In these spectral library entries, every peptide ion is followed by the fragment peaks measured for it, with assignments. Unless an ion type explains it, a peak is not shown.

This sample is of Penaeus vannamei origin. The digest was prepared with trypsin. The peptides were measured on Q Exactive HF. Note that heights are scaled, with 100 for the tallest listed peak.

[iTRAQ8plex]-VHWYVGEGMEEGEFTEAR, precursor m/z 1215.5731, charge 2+
> 102.055 [2%] (immonium E)
> 110.071 [24%] (immonium H)
> 112.086 [3%] (immonium R-NH3)
> 136.076 [8%] (immonium Y)
> 157.096 [2%] (internal-VG)
> 158.092 [5%] (y1-NH3)
> 159.091 [3%] (immonium W)
> 175.119 [23%] (y1)
> 187.070 [2%] (internal-GE)
> 229.128 [4%] (y2-NH3)
> 244.091 [2%] (internal-GEG)
> 246.155 [30%] (y2)
> 259.092 [3%] (internal-EE)
> 296.150 [15%] (internal-HW-CO)
> 305.209 [25%] (whole tag)
> 322.154 [3%] (internal-WY-CO)
> 324.145 [16%] (internal-HW)
> 350.148 [2%] (internal-WY)
> 375.197 [4%] (y3)
> 376.284 [17%] (a1)
> 404.278 [100%] (b1)
> 459.214 [2%] (y4-NH3)
> 476.246 [5%] (y4)
> 487.206 [6%] (internal-HWY)
> 513.342 [27%] (a2)
> 541.337 [50%] (b2)
> 586.273 [5%] (internal-HWYV)
> 606.288 [2%] (y5-NH3)
> 623.313 [13%] (y5)
> 699.420 [18%] (a3)
> 727.416 [22%] (b3)
> 752.355 [2%] (y6)
> 809.377 [22%] (y7)
> 862.481 [7%] (a4)
> 890.480 [21%] (b4)
> 938.422 [11%] (y8)
> 989.549 [9%] (b5)
> 1004.929 [2%] (y17-H2O 2+)
> 1013.929 [3%] (y17 2+)
> 1046.567 [3%] (b6)
> 1067.464 [4%] (y9)
> 1175.612 [4%] (b7)
> 1198.517 [3%] (y10)
> 1206.551 [3%] (prec-H2O 2+)
> 1232.622 [2%] (b8)
> 1255.525 [17%] (y11)
> 1366.560 [2%] (y12-H2O)
> 1384.558 [5%] (y12)
> 1423.564 [2%] (y13-H2O)
> 1441.591 [24%] (y13)
> 1540.655 [17%] (y14)
> 1703.720 [22%] (y15)
> 1872.745 [2%] (y16-NH3)
> 1889.816 [14%] (y16)
> 2009.823 [2%] (y17-NH3)
> 2026.868 [13%] (y17)
Reliability: high, 99%

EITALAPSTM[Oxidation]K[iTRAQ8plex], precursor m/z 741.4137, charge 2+
> 102.055 [7%] (a1)
> 215.139 [34%] (a2)
> 225.122 [8%] (b2-H2O)
> 243.133 [23%] (b2)
> 268.165 [15%] (internal-ITA-H2O)
> 286.176 [32%] (internal-ITA)
> 326.170 [41%] (b3-H2O)
> 344.181 [17%] (b3)
> 357.212 [16%] (internal-TALA)
> 369.210 [6%] (internal-LAPS)
> 387.225 [9%] (a4)
> 397.207 [65%] (b4-H2O)
> 415.218 [45%] (b4)
> 442.245 [41%] (y5 2+)
> 451.314 [45%] (y1)
> 477.763 [9%] (y6 2+)
> 510.297 [9%] (b5-H2O)
> 528.300 [11%] (b5)
> 598.356 [11%] (y2)
> 699.399 [8%] (y3)
> 786.430 [10%] (y4)
> 819.485 [100%] (y5-CH4SO)
> 883.484 [95%] (y5)
> 890.523 [30%] (y6-CH4SO)
> 954.517 [28%] (y6)
> 1003.602 [8%] (y7-CH4SO)
> 1067.597 [8%] (y7)
Reliability: high, 99%